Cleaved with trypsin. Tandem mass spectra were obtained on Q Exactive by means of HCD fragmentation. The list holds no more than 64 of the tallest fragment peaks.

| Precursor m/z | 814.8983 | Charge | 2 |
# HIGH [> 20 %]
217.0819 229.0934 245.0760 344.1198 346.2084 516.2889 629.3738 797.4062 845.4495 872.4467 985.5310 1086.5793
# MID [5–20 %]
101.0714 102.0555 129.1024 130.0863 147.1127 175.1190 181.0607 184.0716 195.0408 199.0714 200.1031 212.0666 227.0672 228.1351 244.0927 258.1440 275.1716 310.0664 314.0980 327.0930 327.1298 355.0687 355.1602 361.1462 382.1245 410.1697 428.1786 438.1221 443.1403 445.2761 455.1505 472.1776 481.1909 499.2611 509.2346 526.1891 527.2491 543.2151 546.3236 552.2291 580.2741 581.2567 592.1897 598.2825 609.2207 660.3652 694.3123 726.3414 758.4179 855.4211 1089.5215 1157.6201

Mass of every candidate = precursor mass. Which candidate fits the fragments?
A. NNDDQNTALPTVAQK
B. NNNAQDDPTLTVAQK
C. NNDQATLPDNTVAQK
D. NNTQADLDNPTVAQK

NNDQATLPDNTVAQK (C). Match counts for b and y ions: 7 for A, 6 for B, 14 for C and 8 for D.

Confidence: 99%
Annotation:
- y_8, 872.4467
- b_2, 229.0934
- b_3, 344.1198
- y_3, 346.2084
- y_9, 985.5310
- y_10, 1086.5793
- y_1-H2O, 129.1024
- int DQ, 244.0927
- b_2-NH3, 212.0666
- b_3-NH3, 327.0930
- y_11, 1157.6201
- y_1, 147.1127
- int PDNTV, 527.2491
- int PDNT, 428.1786
- y_6, 660.3652
- immonium Q, 101.0714
- int PDNTVA, 598.2825
- y_4, 445.2761
- int PDN, 327.1298
- b_4, 472.1776
- b_5, 543.2151
- y_8-NH3, 855.4211
- b_4-NH3, 455.1505
- int QA, 200.1031
- y_2-NH3, 258.1440
- y_5, 546.3236
- b_5-NH3, 526.1891
- y_1-NH3, 130.0863
- y_2, 275.1716